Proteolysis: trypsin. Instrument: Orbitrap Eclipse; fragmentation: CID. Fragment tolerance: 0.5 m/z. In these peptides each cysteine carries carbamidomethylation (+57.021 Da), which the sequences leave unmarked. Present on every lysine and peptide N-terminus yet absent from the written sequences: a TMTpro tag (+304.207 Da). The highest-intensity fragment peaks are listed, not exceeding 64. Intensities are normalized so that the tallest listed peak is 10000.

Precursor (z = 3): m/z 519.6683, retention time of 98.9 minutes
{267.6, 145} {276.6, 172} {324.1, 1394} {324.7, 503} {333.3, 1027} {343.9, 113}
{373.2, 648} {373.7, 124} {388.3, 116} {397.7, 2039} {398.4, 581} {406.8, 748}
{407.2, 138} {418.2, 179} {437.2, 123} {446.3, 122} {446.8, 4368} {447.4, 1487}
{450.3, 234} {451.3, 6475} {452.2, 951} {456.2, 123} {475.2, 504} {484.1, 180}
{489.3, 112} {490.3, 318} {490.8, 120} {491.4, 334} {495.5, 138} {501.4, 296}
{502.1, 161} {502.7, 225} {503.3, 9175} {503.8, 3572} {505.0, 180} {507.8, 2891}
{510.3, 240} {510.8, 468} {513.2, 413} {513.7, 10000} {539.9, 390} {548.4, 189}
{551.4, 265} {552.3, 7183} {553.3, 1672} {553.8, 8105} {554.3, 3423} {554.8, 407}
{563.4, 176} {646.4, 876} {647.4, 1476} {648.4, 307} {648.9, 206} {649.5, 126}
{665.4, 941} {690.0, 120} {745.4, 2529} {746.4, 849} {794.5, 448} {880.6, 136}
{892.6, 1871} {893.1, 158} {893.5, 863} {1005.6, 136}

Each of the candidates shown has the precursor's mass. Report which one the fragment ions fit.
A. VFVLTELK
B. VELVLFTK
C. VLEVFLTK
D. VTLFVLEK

C - VLEVFLTK.

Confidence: 0.99
Ions assigned: 513.7 (parent-H2O(3+)), 503.3 (b6(2+)), 553.8 (b7(2+)), 552.3 (y2), 451.3 (y1), 446.8 (b5(2+)), 745.4 (b4), 397.7 (y4-H2O(2+)), 892.6 (b5), 553.3 (y2 isotope), 647.4 (y3-H2O), 333.3 (y3(2+)), 452.2 (y1 isotope), 665.4 (y3), 646.4 (b3), 746.4 (b4 isotope), 406.8 (y4(2+)), 373.2 (b4(2+)), 794.5 (y4-H2O), 1005.6 (b6)